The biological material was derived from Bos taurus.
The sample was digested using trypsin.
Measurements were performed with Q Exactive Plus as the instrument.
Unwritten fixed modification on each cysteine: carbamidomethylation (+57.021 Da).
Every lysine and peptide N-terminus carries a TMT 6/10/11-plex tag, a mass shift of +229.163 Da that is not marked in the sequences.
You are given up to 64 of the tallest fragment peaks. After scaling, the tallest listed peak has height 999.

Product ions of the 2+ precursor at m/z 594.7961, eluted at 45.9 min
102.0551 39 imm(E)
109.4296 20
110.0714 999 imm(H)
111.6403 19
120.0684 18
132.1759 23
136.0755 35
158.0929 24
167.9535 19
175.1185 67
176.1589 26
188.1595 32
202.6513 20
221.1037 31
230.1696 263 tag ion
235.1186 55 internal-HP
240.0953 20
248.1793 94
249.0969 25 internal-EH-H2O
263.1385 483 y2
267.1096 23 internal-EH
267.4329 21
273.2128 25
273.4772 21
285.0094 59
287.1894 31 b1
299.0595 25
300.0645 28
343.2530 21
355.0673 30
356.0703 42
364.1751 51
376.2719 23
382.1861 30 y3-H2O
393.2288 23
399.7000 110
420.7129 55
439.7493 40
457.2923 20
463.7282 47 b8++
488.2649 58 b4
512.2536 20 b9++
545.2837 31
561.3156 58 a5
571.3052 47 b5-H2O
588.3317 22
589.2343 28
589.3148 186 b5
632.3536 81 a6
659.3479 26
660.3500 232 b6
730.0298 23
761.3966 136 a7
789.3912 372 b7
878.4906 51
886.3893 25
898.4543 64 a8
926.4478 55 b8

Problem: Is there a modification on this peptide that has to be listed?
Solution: No, there is none to report.

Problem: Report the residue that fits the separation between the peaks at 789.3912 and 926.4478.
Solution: They sit 137.0566 apart, and that matches histidine (H) (residue mass 137.0589).

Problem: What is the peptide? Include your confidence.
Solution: GSGGTAEHPF
Confidence: 99%